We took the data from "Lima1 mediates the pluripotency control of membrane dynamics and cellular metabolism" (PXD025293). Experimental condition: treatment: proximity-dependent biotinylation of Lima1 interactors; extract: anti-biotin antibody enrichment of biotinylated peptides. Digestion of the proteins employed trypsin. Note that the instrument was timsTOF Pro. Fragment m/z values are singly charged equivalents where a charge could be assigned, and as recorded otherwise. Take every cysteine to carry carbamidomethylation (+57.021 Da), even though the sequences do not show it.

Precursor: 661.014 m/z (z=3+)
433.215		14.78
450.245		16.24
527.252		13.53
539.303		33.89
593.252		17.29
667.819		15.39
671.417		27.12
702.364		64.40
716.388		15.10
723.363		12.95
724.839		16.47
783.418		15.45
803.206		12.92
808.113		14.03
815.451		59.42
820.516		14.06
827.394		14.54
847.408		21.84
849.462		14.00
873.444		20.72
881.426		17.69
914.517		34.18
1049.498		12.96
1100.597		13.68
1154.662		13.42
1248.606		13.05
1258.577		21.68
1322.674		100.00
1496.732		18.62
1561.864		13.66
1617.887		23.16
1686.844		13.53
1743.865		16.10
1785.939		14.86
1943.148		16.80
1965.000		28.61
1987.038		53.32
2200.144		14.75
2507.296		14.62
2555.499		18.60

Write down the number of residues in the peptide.
Length: 16 residues.

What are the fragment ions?
- b4-17, 433.215
- b4, 450.245
- y4, 539.303
- b5-17, 593.252
- y5, 702.364
- b6, 723.363
- y6, 815.451
- b14^2, 847.408
- b8, 881.426
- y7, 914.517
- b9-18, 1049.498
- y8, 1100.597

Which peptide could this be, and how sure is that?
QHLACLGTWVLYHNLR (high)